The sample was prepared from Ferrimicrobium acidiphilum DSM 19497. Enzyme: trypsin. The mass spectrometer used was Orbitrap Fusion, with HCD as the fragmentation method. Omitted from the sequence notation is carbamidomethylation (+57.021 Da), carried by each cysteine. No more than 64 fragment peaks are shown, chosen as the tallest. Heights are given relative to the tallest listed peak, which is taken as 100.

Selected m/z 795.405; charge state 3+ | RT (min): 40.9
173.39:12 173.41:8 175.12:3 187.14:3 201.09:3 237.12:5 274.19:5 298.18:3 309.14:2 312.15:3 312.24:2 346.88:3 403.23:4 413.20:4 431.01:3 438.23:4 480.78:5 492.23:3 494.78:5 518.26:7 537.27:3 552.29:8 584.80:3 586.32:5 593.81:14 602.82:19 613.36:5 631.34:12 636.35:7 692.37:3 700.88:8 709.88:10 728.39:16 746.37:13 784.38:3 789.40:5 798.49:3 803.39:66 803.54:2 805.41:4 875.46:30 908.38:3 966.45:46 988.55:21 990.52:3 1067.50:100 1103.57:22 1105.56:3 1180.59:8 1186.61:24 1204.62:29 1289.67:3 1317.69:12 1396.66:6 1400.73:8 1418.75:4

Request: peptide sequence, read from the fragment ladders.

Precursor record: m/z 795.405 | charge 3+ | neutral mass 2383.193 Da.

In the y series, reading runs from the C-terminus and begins at water plus a proton (19.018):
y1 175.12: +156.10 = R
y2 274.19: +99.07 = V
y3 403.23: +129.04 = E
y4 518.26: +115.03 = D
y5 631.34: +113.08 = L/I
y6 746.37: +115.03 = D
y7 803.39: +57.02 = G
y8 966.45: +163.06 = Y
y9 1067.50: +101.05 = T
y10 1180.59: +113.09 = L/I
y12 1396.66: +216.07 = possibly D + T, or E + S
Subtracting the last y ion from MH+: 987.54 = an unresolved gap

The b-ion series, read from the N-terminus, with a start of 1.007 (one proton):
b? 613.36: +612.35 = an unresolved gap
b? 728.39: +115.03 = D
b? 875.46: +147.07 = F
b? 988.55: +113.09 = L/I
b? 1103.57: +115.02 = D
b? 1204.62: +101.05 = T
b? 1317.69: +113.07 = L/I
b? 1418.75: +101.06 = T

The steps fix <612.35>DFLDTLTYGDLDEVR, where a mass stands for residues that they leave open. Leu and Ile weigh the same, so both are written L.

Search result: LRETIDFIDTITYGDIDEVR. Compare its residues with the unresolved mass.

612.35 = LRETI (calculated 612.360)
Total: 2383.191 Da calculated, 2383.193 Da from the precursor.

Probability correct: 99%
Peak assignments: y1 (175.12), y2 (274.19), y3 (403.23), y4 (518.26), y5 (631.34), y6 (746.37), y7 (803.39), y8 (966.45), y9 (1067.50), y10 (1180.59), y12 (1396.66), b5 (613.36), b6 (728.39), b7 (875.46), b7 2+ (438.23), b8 (988.55), b8 2+ (494.78), b9 (1103.57), b9 2+ (552.29), b10 (1204.62), b10 2+ (602.82), b11 (1317.69), b12 (1418.75), b12 2+ (709.88), b19 2+ (1105.56), b10-H2O (1186.61), b10-H2O 2+ (593.81), b12-H2O (1400.73), b12-H2O 2+ (700.88), precursor-H2O 3+ (789.40)